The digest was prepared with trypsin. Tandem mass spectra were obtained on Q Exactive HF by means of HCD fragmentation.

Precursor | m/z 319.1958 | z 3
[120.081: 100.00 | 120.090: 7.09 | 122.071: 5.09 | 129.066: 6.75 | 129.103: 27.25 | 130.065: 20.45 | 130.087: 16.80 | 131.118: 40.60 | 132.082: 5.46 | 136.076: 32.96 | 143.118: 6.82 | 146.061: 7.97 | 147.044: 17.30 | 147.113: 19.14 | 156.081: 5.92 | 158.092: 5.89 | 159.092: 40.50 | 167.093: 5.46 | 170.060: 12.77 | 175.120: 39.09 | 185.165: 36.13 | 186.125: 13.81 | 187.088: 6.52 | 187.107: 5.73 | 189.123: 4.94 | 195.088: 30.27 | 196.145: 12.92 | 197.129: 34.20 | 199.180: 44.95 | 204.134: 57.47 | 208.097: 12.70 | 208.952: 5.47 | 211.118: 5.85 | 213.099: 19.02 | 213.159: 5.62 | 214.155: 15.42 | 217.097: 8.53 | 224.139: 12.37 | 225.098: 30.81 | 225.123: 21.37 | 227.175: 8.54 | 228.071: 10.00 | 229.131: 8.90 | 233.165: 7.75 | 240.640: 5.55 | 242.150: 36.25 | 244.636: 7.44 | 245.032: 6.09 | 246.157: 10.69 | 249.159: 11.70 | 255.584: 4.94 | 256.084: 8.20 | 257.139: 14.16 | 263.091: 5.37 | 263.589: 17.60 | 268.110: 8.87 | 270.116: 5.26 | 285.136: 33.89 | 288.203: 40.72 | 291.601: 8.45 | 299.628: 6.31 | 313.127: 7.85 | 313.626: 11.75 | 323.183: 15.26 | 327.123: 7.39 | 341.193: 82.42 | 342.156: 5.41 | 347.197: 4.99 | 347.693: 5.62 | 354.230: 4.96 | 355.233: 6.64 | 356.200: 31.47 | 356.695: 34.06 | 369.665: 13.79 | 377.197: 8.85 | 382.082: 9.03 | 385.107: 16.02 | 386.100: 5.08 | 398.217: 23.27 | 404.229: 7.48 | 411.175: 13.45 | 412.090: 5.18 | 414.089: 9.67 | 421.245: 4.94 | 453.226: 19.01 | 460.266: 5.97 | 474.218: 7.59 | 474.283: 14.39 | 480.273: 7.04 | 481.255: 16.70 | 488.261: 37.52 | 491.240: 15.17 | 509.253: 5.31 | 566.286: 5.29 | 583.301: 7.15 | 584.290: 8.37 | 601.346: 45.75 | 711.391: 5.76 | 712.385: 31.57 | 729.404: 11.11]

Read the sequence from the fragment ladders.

The neutral mass of the precursor (m/z 319.1958, 3+) is 954.566 Da.

Series: y; read from: C-terminus; start: water plus a proton (19.018):
y1 147.113: +128.095 = K
y2 204.134: +57.021 = G
y3 341.193: +137.059 = H
y4 488.261: +147.068 = F
y5 601.346: +113.085 = L/I
y6 729.404: +128.058 = Q
Gap between the last y ion and the whole peptide (MH+): 226.17 = a gap consistent with L/I + L/I

b-ion series, N-terminus onward, starting at 1.007 (a proton):
b2 227.175: +226.168 = a gap consistent with L/I + L/I
b3 355.233: +128.058 = Q

Result: (226.168 Da)QLFHGK, incomplete where a mass is shown. Read L as L or I.

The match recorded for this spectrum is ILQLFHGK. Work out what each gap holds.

226.168: IL, 226.168 by calculation
The whole peptide comes to 954.565 Da, against 954.566 measured.

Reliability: 99%
Identified fragments: y1+ = 147.113; y2+ = 204.134; y3+ = 341.193; y4+ = 488.261; y4++ = 244.636; y5+ = 601.346; y6+ = 729.404; b2+ = 227.175; b3+ = 355.233; y1-H2O+ = 129.103; y1-NH3+ = 130.087; y2-H2O+ = 186.125; y2-NH3+ = 187.107; y3-H2O+ = 323.183; y6-NH3+ = 712.385; y6-NH3++ = 356.695; a2+ = 199.180; internal FHG = 342.156; internal LFH = 398.217; Imm-F = 120.081